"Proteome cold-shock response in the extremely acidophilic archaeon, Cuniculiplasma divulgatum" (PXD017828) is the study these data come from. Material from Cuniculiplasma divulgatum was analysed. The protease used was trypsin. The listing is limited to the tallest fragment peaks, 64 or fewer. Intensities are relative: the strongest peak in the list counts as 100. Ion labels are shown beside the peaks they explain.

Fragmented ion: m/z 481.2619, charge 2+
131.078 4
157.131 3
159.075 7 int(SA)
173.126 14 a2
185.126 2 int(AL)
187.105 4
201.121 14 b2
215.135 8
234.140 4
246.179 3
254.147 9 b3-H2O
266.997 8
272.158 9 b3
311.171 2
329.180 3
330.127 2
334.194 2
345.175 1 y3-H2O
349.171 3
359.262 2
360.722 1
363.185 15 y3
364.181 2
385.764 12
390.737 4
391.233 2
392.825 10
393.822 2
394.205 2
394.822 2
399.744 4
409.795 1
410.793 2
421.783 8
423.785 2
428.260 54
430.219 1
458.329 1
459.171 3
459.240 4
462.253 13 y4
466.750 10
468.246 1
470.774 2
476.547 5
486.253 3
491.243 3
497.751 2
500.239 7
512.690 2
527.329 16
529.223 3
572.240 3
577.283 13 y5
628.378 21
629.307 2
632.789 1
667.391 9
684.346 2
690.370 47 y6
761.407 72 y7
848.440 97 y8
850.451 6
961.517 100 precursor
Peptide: ISALDVSEK
Confidence: 99%
Also possible: none
Modified residues: none
Precursor mass error: -3.7 ppm
Explained intensity: 61%
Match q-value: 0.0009
Protein match: Large ribosomal subunit protein eL18 (rpl18e, A0A1N5VRV6)
Position in protein: 82-90
Precursor neutral mass: 960.509 Da